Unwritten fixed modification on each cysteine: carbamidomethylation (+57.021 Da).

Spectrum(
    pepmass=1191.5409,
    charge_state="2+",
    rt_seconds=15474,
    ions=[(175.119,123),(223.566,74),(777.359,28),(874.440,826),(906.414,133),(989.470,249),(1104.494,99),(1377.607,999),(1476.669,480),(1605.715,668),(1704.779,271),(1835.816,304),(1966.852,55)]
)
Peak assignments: 175.119 y(1), 874.440 y(7), 989.470 y(8), 1104.494 y(9), 1377.607 y(11), 1476.669 y(12), 1704.779 y(14), 1835.816 y(15), 1966.852 y(16), 777.359 b(7), 906.414 b(8), 1605.715 b(14)
Hits: {"SSIQMMVEVWSDDPLSSEWR": "99%"}
Mods: none
Molecular formula: C103H156N26O35S2
Theoretical neutral mass: 2381.0668 Da
Precursor mass error: +0.2 ppm
Order not shown by the fragments: S1-Q4, W10-S11, L15-W19

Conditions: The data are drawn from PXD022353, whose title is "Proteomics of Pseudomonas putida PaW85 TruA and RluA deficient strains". The sample material stems from Pseudomonas putida KT2440. The sample: strain: PaW85 (KT2440 isogenic); material: whole cells; genotype: rluA deletion; medium: M9 glucose + casamino acids; time: mid-log phase. For digestion, trypsin was used. Run on LTQ Orbitrap XL.